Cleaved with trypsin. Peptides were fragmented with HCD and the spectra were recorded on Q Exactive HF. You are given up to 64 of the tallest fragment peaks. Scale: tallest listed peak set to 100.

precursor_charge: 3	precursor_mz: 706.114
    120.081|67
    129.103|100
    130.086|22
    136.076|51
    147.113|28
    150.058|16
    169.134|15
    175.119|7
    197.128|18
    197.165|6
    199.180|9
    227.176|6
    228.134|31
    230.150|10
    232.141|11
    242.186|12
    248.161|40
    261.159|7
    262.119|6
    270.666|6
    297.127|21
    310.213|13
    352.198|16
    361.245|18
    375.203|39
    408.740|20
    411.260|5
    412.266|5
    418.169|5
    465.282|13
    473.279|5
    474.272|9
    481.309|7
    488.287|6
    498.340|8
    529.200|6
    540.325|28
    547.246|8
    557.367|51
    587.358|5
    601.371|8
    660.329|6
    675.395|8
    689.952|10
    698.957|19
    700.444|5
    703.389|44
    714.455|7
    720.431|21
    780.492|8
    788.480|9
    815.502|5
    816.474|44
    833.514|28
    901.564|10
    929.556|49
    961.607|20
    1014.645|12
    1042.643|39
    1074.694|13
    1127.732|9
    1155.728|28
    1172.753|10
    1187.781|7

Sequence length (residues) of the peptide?
Number of residues: 18.

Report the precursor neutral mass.
2115.320 Da, found by subtracting 1.00728 from the m/z and multiplying the difference by 3.

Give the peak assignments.
147.113 → y1
248.161 → y2
361.245 → y3
557.367 → y5
720.431 → y6
833.514 → y7
961.607 → y8
481.309 → y8(2+)
1074.694 → y9
1187.781 → y10
412.266 → b4
540.325 → b5
270.666 → b5(2+)
703.389 → b6
352.198 → b6(2+)
816.474 → b7
408.740 → b7(2+)
929.556 → b8
465.282 → b8(2+)
1042.643 → b9
1155.728 → b10
698.957 → b12(2+)
780.492 → b13(2+)
129.103 → y1-18
130.086 → y1-17
230.150 → y2-18
815.502 → y7-18
689.952 → b12-18(2+)
675.395 → a6
788.480 → a7
901.564 → a8
1014.645 → a9
1127.732 → a10
700.444 → parent-17(3+)
169.134 → int PV-28
197.128 → int PV
199.180 → int LL-28
227.176 → int LL
242.186 → int LK
310.213 → int PVL
411.260 → int PVLT
473.279 → int LYPV
136.076 → immonium Y

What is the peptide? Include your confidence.
- RALAQYLLLLKLYPVLTK 99%

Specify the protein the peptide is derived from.
Peroxisomal membrane protein 2 (Pxmp2, P42925), residues 20 to 37.

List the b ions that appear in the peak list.
b4, b5, b6, b7, b8, b9, b10, b12 and b13.

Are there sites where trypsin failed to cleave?
The number of missed sites is 2: after R1 and K11.